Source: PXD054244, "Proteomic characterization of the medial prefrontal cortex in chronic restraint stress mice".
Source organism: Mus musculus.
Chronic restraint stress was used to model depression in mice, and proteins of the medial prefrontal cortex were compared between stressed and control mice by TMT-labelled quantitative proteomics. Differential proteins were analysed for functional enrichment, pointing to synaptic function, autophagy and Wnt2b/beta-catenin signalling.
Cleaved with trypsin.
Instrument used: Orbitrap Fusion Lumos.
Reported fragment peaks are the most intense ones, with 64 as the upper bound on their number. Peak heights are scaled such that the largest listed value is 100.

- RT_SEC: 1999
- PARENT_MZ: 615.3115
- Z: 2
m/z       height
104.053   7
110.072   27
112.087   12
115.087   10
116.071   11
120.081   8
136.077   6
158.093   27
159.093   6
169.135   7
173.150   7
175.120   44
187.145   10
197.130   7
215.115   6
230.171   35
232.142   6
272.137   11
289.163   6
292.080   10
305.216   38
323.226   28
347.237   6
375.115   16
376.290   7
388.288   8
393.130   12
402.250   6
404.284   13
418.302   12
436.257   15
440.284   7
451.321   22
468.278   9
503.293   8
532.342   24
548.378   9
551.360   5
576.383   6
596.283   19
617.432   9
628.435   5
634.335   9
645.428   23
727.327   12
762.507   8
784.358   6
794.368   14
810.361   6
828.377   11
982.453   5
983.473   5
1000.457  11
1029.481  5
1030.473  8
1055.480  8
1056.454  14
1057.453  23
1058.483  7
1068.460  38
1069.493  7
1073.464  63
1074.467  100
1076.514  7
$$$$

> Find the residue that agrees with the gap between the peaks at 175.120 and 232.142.
The spacing comes out at 57.022. That corresponds to glycine (G), residue mass 57.021.

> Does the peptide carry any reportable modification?
Yes, list a TMTpro tag on the N-terminus and carbamidomethylation on C2.

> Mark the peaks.
175.120  y1
232.142  y2
289.163  y3
402.250  y4
503.293  y5
634.335  y6
794.368  y7
436.257  b1
596.283  b2
727.327  b3
828.377  b4
158.093  y1-NH3
215.115  y2-NH3
272.137  y3-NH3
810.361  b4-H2O
375.115  int C[+57.0215]MT-H2O
393.130  int C[+57.0215]MT
104.053  imm(M)
112.087  imm(R-NH3)
305.216  tag ion

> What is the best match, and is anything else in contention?
#1 [+304.2071]-MC[+57.0215]MTLGGR [99%]